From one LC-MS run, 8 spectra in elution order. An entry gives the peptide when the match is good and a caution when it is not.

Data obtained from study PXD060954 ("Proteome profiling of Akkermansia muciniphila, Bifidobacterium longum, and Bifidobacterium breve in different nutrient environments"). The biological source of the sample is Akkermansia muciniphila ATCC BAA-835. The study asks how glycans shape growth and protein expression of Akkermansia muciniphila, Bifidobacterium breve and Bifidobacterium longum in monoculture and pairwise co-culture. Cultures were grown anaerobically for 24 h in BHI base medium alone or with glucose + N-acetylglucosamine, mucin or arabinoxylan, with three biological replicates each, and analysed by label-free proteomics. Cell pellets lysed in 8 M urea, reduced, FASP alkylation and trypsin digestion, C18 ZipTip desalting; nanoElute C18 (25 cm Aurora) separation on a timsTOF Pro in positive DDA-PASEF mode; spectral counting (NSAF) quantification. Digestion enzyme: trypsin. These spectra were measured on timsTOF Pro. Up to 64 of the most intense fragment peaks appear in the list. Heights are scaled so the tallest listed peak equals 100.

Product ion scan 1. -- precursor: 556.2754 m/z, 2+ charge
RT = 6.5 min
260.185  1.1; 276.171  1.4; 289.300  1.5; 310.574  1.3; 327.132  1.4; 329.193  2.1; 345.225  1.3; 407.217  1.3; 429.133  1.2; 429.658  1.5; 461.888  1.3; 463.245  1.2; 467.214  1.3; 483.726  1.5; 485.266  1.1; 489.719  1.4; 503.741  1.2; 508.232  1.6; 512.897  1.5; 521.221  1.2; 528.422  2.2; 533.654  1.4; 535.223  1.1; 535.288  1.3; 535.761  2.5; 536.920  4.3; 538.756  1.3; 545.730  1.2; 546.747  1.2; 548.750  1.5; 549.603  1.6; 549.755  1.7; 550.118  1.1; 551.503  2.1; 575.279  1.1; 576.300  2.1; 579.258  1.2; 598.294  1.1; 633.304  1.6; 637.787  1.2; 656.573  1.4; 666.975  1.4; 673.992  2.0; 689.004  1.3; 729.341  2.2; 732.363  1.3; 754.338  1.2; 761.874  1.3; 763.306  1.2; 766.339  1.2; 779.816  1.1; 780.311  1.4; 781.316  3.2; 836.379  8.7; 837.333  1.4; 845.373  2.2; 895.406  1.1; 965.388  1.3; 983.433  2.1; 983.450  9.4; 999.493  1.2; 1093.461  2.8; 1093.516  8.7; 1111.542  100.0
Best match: KFMEEN[Deamidated]GKK
Conf.: possible
What each peak is:
- b2, 276.17
- b3, 407.22
- y5, 576.30
- b6-NH3, 763.31
- b6, 780.31
- y7, 836.38
- b7, 837.33
- y8, 983.45
- parent, 1111.54

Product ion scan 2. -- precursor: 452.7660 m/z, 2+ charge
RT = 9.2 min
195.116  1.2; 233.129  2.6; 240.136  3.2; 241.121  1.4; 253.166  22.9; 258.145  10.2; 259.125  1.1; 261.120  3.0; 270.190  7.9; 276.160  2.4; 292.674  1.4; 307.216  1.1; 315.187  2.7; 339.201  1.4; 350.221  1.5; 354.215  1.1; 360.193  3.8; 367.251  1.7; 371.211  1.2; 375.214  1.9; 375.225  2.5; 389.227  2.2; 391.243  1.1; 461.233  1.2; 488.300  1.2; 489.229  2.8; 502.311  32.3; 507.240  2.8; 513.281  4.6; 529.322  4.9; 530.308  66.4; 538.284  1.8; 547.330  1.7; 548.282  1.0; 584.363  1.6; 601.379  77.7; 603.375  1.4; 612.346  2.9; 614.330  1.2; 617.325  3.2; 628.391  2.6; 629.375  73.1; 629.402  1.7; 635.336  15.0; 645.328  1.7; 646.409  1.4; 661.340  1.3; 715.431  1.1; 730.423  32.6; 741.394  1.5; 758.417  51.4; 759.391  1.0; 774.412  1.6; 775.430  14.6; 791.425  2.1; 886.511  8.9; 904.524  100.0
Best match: LRPYVEK
Conf.: confident
What each peak is:
- PY-CO internal, 233.13
- b2-NH3, 253.17
- y2-H2O, 258.15
- y2-NH3, 259.13
- PY internal, 261.12
- b2, 270.19
- y2, 276.16
- b5^2, 315.19
- b3-NH3, 350.22
- PYV internal, 360.19
- b3, 367.25
- y3, 375.23
- PYVE internal, 489.23
- a4, 502.31
- b4-NH3, 513.28
- b4, 530.31
- y4, 538.28
- a5, 601.38
- b5-NH3, 612.35
- y5-H2O, 617.33
- b5, 629.38
- y5, 635.34
- a6, 730.42
- b6-NH3, 741.39
- b6, 758.42
- y6-NH3, 774.41
- parent, 904.52

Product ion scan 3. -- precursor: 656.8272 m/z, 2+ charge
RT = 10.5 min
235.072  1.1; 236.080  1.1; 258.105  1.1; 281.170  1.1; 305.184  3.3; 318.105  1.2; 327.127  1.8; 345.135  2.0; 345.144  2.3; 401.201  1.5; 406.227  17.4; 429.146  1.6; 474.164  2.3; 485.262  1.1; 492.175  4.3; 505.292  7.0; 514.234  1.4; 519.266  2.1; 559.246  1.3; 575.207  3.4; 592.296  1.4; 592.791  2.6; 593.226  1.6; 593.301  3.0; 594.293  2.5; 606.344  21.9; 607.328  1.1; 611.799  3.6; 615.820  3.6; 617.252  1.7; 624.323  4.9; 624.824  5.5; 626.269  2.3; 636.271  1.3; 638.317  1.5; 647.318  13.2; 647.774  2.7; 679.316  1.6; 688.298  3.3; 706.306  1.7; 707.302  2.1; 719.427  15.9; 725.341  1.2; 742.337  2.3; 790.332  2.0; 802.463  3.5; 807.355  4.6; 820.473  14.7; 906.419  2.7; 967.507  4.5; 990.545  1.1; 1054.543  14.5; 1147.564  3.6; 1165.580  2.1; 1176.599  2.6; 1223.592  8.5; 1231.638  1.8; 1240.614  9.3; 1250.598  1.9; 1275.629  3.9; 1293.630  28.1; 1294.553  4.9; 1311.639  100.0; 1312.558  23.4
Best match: AGESM[Oxidation]TLTVTASK as its M+1 isotope
Conf.: confident
What each peak is:
- SM[Oxidation] internal, 235.07
- b3, 258.11
- y3, 305.18
- b4-H2O, 327.13
- b4, 345.14
- y4, 406.23
- b5-H2O, 474.16
- b5, 492.18
- y5, 505.29
- y10-NH3^2, 519.27
- b6-H2O, 575.21
- y11^2, 592.30
- b6, 593.23
- y6, 606.34
- y12-H2O^2, 611.80
- parent-CH4SO^2, 624.32
- parent-CH4SO^2+i, 624.82
- parent-H2O^2, 647.32
- b7-H2O, 688.30
- b7, 706.31
- y7, 719.43
- y8-H2O, 802.46
- b8, 807.36
- y8, 820.47
- b9, 906.42
- y9, 967.51
- y10-CH4SO, 990.55
- y10, 1054.54
- y11-H2O, 1165.58
- y12-NH3, 1223.59
- y12, 1240.61
- parent, 1311.64

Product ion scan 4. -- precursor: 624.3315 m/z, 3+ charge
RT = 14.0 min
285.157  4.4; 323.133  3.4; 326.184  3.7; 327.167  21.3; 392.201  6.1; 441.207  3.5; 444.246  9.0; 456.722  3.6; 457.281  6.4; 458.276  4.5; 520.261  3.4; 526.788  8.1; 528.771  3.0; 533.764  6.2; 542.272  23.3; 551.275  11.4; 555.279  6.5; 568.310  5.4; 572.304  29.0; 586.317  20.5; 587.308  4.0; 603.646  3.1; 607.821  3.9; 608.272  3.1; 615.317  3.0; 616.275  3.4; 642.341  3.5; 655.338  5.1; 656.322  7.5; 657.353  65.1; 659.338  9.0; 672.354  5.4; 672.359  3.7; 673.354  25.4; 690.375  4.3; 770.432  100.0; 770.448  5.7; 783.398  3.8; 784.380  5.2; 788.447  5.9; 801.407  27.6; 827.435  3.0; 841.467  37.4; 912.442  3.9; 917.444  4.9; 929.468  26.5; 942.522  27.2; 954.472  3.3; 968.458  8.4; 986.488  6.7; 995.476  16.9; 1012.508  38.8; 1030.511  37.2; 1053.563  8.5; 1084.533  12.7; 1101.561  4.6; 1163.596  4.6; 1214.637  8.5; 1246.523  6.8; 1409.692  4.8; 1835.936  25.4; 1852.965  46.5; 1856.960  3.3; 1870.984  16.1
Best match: KSDLQTQQTALAELQS[Dehydrated]K
Conf.: probable
What each peak is:
- y3-H2O, 326.18
- y3-NH3, 327.17
- b7-H2O^2, 392.20
- b4, 444.25
- b8-NH3^2, 456.72
- y4, 457.28
- y10-H2O^2, 526.79
- b10-H2O^2, 542.27
- b10^2, 551.28
- b5-NH3, 555.28
- y5-H2O, 568.31
- b5, 572.30
- y5, 586.32
- b11^2, 607.82
- b6-H2O, 655.34
- b6-NH3, 656.32
- y6, 657.35
- b6, 673.35
- y7, 770.45
- b7-H2O, 783.40
- b7-NH3, 784.38
- b7, 801.41
- y8, 841.47
- b8-NH3, 912.44
- b8, 929.47
- y9, 942.52
- b9-H2O, 1012.51
- b9, 1030.51
- y10-NH3, 1053.56
- b10-NH3, 1084.53
- b10, 1101.56
- b11, 1214.64
- parent, 1870.98

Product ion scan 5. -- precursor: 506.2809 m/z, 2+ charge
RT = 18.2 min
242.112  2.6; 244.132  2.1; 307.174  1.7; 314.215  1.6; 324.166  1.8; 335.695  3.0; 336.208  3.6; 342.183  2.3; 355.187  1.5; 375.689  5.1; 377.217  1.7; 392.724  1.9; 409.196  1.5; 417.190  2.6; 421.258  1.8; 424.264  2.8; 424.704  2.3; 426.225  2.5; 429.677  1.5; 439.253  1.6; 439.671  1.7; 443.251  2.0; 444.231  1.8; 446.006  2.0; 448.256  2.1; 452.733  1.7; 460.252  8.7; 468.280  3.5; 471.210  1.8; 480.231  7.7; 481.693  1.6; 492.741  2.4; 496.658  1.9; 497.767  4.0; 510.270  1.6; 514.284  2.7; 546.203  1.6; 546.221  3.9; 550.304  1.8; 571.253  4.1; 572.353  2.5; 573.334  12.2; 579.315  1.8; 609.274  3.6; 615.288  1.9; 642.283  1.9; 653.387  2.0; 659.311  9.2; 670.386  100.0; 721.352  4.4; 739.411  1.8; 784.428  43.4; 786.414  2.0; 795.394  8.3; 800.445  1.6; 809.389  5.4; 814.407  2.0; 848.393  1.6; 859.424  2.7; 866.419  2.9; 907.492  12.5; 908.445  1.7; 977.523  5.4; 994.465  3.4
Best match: NLNPLVEGR
Conf.: probable
What each peak is:
- b3-H2O, 324.17
- y6^2, 335.70
- b3, 342.18
- y7^2, 392.72
- PLVE internal, 439.25
- y4, 460.25
- parent-NH3^2, 497.77
- y5, 573.33
- y6, 670.39
- y7, 784.43

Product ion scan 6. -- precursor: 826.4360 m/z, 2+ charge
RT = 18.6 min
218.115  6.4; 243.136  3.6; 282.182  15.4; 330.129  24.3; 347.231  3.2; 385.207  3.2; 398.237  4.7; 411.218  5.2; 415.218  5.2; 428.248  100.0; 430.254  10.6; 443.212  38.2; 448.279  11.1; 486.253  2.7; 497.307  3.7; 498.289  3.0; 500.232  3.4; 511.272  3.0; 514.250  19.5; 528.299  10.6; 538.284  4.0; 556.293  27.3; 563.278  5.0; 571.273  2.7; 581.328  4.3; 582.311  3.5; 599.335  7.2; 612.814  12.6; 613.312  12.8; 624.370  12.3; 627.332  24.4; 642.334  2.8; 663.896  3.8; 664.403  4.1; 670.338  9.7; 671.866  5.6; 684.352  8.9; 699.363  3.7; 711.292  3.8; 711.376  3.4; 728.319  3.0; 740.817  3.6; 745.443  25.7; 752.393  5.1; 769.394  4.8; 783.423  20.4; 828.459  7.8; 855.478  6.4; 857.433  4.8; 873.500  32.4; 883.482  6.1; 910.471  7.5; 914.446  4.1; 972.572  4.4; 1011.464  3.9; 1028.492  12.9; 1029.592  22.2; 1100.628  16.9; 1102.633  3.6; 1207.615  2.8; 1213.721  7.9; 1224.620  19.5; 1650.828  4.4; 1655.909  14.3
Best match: VGIQVSDASGNPVPLAQ
Conf.: confident
What each peak is:
- y2, 218.12
- PLA internal, 282.18
- b4, 398.24
- y4-NH3, 411.22
- y4, 428.25
- b5, 497.31
- y6, 624.37
- b7, 699.36
- b8-H2O, 752.39
- b9, 857.43
- b10, 914.45
- b11-NH3, 1011.46
- b11, 1028.49
- b13, 1224.62

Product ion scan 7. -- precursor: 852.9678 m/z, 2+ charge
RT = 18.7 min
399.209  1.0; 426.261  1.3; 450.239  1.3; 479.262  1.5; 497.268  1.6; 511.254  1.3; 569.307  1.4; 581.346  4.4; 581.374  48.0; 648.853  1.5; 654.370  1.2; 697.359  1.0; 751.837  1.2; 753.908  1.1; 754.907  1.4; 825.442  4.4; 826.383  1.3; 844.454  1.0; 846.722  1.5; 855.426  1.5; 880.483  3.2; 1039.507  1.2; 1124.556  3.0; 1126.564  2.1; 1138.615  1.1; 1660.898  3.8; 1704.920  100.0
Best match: TPAQVAEKPSDPPIVR
Conf.: probable
What each peak is:
- b5-H2O, 479.26
- b5, 497.27
- y10^2, 569.31
- y5, 581.37
- y12^2, 654.37
- b7, 697.36
- y14^2, 753.91
- b8, 825.44
- parent-NH3^2, 844.45
- y8, 880.48
- b11, 1124.56
- parent, 1704.92

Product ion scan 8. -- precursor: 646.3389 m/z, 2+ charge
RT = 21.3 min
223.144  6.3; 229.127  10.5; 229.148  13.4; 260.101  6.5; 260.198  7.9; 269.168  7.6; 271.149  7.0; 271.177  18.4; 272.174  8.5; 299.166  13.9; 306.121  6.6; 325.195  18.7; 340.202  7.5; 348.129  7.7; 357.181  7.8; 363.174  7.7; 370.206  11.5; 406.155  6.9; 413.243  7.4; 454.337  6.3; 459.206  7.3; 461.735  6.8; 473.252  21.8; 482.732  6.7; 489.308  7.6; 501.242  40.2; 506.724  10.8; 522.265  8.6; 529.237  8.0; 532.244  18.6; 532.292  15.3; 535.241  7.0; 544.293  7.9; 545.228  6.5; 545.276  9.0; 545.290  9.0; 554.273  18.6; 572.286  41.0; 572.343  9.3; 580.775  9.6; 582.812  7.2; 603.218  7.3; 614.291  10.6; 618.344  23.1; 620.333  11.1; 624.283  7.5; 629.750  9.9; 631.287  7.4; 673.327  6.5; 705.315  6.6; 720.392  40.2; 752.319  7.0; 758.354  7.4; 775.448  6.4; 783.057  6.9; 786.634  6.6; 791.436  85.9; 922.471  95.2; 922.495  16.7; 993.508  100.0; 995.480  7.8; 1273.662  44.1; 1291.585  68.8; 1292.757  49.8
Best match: GAGLAMATMDIIK
Conf.: confident
What each peak is:
- y2, 260.20
- a4, 271.18
- b4, 299.17
- b5, 370.21
- y8^2, 461.74
- a6, 473.25
- b6, 501.24
- y10-NH3^2, 545.29
- b7-H2O, 554.27
- b7, 572.29
- b8, 673.33
- y6, 720.39
- y7, 791.44
- y8, 922.47
- y9, 993.51